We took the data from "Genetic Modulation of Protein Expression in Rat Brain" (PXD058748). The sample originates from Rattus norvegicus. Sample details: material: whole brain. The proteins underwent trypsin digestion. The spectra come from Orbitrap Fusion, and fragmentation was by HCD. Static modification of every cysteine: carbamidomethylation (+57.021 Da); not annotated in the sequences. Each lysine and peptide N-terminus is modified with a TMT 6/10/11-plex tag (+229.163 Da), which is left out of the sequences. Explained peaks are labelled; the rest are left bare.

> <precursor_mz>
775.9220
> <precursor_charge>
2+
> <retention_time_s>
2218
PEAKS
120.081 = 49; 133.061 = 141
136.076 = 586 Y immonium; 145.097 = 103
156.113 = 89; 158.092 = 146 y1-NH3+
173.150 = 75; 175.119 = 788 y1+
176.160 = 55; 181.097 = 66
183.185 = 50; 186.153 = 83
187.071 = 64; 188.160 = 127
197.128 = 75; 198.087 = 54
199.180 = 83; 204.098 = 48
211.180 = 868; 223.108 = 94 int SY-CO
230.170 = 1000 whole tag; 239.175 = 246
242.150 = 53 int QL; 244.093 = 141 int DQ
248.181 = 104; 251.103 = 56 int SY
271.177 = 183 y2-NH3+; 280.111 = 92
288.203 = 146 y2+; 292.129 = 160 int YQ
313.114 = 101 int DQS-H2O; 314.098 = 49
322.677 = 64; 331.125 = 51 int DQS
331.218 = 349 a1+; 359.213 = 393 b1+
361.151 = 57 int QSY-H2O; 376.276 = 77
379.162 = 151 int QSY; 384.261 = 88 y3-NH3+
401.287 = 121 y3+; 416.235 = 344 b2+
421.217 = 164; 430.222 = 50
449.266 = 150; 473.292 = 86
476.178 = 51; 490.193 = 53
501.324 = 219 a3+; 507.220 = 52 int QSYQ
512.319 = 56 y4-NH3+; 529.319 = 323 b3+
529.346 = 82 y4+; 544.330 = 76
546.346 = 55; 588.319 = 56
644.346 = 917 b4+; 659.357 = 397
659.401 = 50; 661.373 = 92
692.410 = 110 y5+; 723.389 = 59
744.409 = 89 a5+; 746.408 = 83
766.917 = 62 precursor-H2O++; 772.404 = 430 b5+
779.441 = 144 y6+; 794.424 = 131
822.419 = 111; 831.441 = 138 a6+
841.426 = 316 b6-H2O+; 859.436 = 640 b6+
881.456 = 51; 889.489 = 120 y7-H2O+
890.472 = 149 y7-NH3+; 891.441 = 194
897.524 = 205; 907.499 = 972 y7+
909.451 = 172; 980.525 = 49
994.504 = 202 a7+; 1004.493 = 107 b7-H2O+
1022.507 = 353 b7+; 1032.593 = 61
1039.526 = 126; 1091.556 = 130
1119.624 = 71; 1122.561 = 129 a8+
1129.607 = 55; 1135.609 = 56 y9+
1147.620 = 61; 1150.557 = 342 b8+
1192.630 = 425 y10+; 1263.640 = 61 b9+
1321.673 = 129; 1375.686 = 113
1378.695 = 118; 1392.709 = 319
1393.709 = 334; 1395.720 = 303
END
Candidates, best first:
* EGIDQSYQLLR (confidence 0.99)
Modified residues: only the fixed ones; Calculated monoisotopic mass: 1549.8303 Da; Error: -0.6 ppm; Share of listed intensity explained: 63%; Backbone bonds with an ion: 10 of 10; Protein: F-box only protein 21 (Predicted) (Fbxo21, A6J1M6); Taxon: Rattus norvegicus; Residues whose order the peaks leave open: none